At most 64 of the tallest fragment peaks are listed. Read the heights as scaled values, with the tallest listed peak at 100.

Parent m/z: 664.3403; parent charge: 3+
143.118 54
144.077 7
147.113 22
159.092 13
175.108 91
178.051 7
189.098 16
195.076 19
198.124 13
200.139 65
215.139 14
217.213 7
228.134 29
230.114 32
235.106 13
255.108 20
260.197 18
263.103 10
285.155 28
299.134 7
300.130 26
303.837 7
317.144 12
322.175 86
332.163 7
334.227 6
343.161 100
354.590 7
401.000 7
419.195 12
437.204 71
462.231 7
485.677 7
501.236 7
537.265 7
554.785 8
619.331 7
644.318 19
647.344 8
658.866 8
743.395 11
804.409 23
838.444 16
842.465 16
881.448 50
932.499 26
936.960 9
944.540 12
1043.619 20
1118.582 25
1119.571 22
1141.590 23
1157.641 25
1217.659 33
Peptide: TQSTQEVVWKDDNSILK
Confidence: 0.99
Other candidates: nothing close
Modified residues: none
Calculated mass: 1990.0007 Da
Bonds covered: 9 of 16
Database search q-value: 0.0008
Protein: Glutamyl-tRNA synthetase (SAMN05444388_108184, A0A1M5RKQ5)
Protein positions: 324-340
Protein's organism: Flavobacterium johnsoniae
Neutral mass: 1989.999 Da
Peak labels: y1 147.113, immonium W 159.092, b2 230.114, y2 260.197, b3-H2O 299.134, b3 317.144, y11^2 658.866, y7 804.409, y15^2 881.448, y8 932.499, y16-NH3^2 936.960, y9 1118.582, y10 1217.659

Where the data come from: The sample is from Flavobacterium johnsoniae. The sample: strain: CJ1827 (streptomycin-resistant derivative of ATCC 17061); material: cell lysate; medium: Casitone Yeast Extract (CYE); extract: anti-GFP co-immunoprecipitation after DSSO cross-linking. Protease used: trypsin. The mass spectrometer was Q Exactive Plus. Peaks come from MaxQuant's processed lists, in which most multiply charged fragments are given as 1+.